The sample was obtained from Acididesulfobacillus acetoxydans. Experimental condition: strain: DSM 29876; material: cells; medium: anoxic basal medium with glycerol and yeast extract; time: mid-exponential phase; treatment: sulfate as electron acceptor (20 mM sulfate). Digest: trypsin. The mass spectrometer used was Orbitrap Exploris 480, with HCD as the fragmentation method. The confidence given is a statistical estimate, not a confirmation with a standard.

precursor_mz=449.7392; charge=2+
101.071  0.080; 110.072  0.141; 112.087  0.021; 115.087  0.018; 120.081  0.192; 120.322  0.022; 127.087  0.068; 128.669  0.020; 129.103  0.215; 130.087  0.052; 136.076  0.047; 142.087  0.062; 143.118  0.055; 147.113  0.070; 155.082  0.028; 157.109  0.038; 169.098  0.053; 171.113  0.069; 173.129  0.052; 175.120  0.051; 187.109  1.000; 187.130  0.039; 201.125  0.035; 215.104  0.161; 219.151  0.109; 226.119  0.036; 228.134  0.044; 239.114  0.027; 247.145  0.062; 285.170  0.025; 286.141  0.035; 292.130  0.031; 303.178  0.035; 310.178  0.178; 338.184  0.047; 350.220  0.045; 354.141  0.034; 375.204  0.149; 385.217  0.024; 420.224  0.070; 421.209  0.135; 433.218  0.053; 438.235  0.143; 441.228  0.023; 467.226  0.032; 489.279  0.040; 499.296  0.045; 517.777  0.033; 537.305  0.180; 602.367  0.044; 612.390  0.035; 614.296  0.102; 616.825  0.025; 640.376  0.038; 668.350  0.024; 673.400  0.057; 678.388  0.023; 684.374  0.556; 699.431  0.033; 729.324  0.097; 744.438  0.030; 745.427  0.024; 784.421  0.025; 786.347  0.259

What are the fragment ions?
187.109 a2, 684.374 y5, 129.103 y1-H2O, 120.081 Imm-F, 537.305 y4, 310.178 y2, 215.104 b2, 375.204 int FVQ, 438.235 y3, 421.209 y3-NH3, 219.151 int VF-CO, 101.071 Imm-Q, 147.113 y1, 420.224 y3-H2O, 247.145 int VF, 130.087 y1-NH3, 136.076 Imm-Y, 228.134 int VQ, 292.130 int QY, 441.228 parent-NH3^2+

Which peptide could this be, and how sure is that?
1) DVFVQYK: 99%
Likely also present: LGDFEYR (2+, m/z 450.22): 171.113 b2, 175.120 y1, 286.141 b3, 338.184 y2, 467.226 y3, 614.296 y4, 729.324 y5, 786.347 y6